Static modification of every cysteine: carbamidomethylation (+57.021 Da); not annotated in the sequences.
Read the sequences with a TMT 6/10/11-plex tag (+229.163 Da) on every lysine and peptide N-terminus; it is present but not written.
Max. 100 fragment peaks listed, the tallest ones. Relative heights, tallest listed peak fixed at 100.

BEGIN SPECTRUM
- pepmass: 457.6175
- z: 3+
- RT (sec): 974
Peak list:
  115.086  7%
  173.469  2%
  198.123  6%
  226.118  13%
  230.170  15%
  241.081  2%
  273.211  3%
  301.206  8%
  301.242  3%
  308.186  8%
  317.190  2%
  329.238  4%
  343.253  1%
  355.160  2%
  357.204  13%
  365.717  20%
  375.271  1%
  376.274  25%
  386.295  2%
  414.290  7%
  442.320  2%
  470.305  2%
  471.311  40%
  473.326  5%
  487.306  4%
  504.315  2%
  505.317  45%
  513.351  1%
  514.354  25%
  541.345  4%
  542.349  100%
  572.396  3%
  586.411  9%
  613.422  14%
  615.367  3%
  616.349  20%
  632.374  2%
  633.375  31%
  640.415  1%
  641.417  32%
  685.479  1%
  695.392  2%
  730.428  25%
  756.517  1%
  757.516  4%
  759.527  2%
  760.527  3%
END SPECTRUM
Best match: ALGAVPQEK
Assignment confidence: 0.99
Mods: only the fixed ones; Molecular formula: C56[13C]8H109N13[15N]2O17; Calculated mass: 1369.8335 Da; Precursor error: -2.1 ppm; Stretches of unproven order: none
Assignments:
376.274: y1
505.317: y2
633.375: y3
317.190: y3++
730.428: y4
365.717: y4++
301.206: b1
414.290: b2
471.311: b3
542.349: b4
641.417: b5
487.306: y2-H2O
615.367: y3-H2O
616.349: y3-NH3
308.186: y3-H2O++
357.204: y4-NH3++
273.211: a1
386.295: a2
514.354: a4
613.422: a5
198.123: int. PQ-CO
226.118: int. PQ
355.160: int. PQE
230.170: intact tag

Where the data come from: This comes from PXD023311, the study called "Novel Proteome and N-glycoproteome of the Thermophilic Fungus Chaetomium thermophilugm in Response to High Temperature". The sample under study is from Thermochaetoides thermophila. The sample: strain: CGMCC 3.17990; material: mycelium; medium: CCM medium; time: 3 days growth; temperature: 30, 50 and 55 °C mixed in one TMT set; fraction: 5. Proteins were subjected to digestion with trypsin. The instrument in this experiment was Q Exactive Plus; ions were fragmented by HCD.